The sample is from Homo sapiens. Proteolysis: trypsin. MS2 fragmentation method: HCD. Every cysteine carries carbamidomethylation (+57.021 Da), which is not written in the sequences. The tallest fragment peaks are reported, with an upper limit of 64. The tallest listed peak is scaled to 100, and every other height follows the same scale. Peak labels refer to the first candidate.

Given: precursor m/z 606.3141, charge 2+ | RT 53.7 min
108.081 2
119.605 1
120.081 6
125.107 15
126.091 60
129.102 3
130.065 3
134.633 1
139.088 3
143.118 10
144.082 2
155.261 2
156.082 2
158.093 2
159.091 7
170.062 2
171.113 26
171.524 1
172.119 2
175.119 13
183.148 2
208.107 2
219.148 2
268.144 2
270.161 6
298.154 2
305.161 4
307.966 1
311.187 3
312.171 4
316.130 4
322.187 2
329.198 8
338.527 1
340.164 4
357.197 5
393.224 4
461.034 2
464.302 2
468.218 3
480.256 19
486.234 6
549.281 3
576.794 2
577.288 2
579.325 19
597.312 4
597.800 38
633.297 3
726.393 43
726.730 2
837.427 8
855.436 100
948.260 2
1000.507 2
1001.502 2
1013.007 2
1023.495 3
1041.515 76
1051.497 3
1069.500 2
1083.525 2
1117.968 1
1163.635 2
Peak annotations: 175.119 is y1 | 322.187 is y2 | 393.224 is y3 | 480.256 is y4 | 579.325 is y5 | 726.393 is y6 | 855.436 is y7 | 1041.515 is y8 | 171.113 is b1 | 486.234 is b3 | 633.297 is b4 | 158.093 is y1-NH3 | 305.161 is y2-NH3 | 837.427 is y7-H2O | 340.164 is b2-NH3 | 143.118 is a1 | 329.198 is a2 | 597.312 is parent-H2O(2+) | 597.800 is parent-NH3(2+) | 316.130 is internal-WE | 120.081 is imm. F | 159.091 is imm. W
Peptide: (ac)-KWEFVSAFR
Reliability: 99%
PTMs: acetylation on the N-terminus; Formula: C59H82N14O14; Calculated mass: 1210.6135 Da; Cleavages seen: 8 of 8; Source protein: Aldehyde oxidase (AOX1, Q06278); Precursor neutral mass: 1210.614 Da; Residues whose order the peaks leave open: none